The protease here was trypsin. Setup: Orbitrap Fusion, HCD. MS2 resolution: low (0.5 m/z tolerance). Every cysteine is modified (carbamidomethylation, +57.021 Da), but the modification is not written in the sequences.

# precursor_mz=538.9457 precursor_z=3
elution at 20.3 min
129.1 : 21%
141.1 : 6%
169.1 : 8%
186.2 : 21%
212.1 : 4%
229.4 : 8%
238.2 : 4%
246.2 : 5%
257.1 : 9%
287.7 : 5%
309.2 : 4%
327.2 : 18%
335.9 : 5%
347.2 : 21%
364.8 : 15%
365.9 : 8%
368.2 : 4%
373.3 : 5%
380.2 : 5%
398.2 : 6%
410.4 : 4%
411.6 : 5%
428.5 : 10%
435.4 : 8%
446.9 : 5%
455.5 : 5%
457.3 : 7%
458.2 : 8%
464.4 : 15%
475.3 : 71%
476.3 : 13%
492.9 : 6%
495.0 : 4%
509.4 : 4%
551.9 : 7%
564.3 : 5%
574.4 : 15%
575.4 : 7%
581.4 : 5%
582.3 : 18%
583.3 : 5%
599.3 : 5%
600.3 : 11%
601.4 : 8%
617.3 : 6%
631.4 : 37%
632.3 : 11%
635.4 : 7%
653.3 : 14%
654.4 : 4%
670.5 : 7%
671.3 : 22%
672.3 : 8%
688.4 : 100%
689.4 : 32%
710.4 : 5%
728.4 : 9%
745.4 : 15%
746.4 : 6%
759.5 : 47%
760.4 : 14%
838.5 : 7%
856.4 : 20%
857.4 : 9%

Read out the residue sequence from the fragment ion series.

From precursor m/z 538.9457 and charge 3+, the neutral mass comes to 1613.815 Da.

y series, read from the C-terminus, beginning at water plus a proton (19.018):
y2 246.2: +227.2 = a gap (could be A + R, or K/Q + V, or L/I + N, in either order)
y3 347.2: +101.0 = T
y4 475.3: +128.1 = K/Q
y5 574.4: +99.1 = V
y6 631.4: +57.0 = G
y7 688.4: +57.0 = G
y8 759.5: +71.1 = A
Subtract the last y ion from the whole peptide (MH+): 855.3 = a stretch of undetermined residues

Here is the b series, read from the N-terminus and starting from a proton (1.007):
b2 169.1: +168.1 = a gap (could be A + P, in either order)
b? 398.2: +229.1 = a gap (could be D + N, or K/Q + T, in either order)
b? 600.3: +202.1 = a gap (could be A + M, or D + S, or T + T, in either order)
b? 671.3: +71.0 = A
b? 728.4: +57.1 = G
b? 856.4: +128.0 = K/Q

These singly charged ions give only part of the sequence: [168.1][229.1][202.1]AG(K/Q)AGGV(K/Q)T[227.2].

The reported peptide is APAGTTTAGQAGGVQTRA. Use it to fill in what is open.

168.1 = AP (calculated 168.090)
229.1 = AGT (calculated 229.106)
202.1 = TT (calculated 202.095)
227.2 = RA (calculated 227.138)
The peptide's calculated mass is 1613.812 Da.

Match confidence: very strong
Fragment assignments: a2 (141.1); b2 (169.1); a3 (212.1); y2 (246.2); y5++ (287.7); y3 (347.2); b9++ (364.8); b5 (398.2); y9-H2O++ (435.4); y4-H2O (457.3); y4-NH3 (458.2); b11++ (464.4); y4 (475.3); y4 iso1 (476.3); b12++ (492.9); y5 (574.4); y5 iso1 (575.4); b7-H2O (582.3); b7-H2O iso1 (583.3); b7 (600.3); y6 (631.4); y6 iso1 (632.3); b8-H2O (653.3); b8-H2O iso1 (654.4); y7-H2O (670.5); b8 (671.3); b8 iso1 (672.3); y7 (688.4); y7 iso1 (689.4); b9-H2O (710.4); b9 (728.4); y8 (759.5); y8 iso1 (760.4); b10-H2O (838.5); b10 (856.4); b10 iso1 (857.4)